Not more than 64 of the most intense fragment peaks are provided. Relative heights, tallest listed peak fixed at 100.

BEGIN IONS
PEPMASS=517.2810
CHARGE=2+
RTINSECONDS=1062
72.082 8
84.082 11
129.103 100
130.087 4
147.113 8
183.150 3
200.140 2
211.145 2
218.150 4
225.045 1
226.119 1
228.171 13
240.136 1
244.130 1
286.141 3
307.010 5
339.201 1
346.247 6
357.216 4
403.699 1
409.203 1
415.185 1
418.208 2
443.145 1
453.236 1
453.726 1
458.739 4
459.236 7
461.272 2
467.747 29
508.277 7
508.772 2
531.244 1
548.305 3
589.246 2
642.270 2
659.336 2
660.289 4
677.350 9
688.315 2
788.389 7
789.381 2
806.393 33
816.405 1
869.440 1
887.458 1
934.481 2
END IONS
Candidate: VKEESDKAK
Probability: 99%
Lower-ranked matches: none close
Monoisotopic mass: 1032.5451 Da | Matched intensity: 89% | Bonds covered: 8 of 8 | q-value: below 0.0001 | Neutral mass: 1032.547 Da | Order not shown by the fragments: none
Peak annotations: 147.113 y1 +K, 218.150 y2 +A, 346.247 y3 +K, 461.272 y4 +D, 548.305 y5 +S, 677.350 y6 +E, 806.393 y7 +E, 403.699 y7^2, 934.481 y8 +K, 467.747 y8^2, 228.171 b2 +VK, 357.216 b3 +E, 688.315 b6 +ESD, 816.405 b7 +K, 887.458 b8 +A, 129.103 y1-H2O, 130.087 y1-NH3, 200.140 y2-H2O, 659.336 y6-H2O, 788.389 y7-H2O, 458.739 y8-H2O^2, 459.236 y8-NH3^2, 211.145 b2-NH3, 339.201 b3-H2O, 869.440 b8-H2O, 508.277 parent-H2O^2, 508.772 parent-NH3^2, 244.130 int DK, 72.082 Imm-V, 84.082 Imm-K-NH3

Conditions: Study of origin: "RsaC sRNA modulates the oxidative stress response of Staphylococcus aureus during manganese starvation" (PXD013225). The origin of the sample is Staphylococcus aureus. Sample conditions: material: cytoplasmic proteins; method: label-free nanoLC-MS/MS. Proteins were proteolysed with trypsin.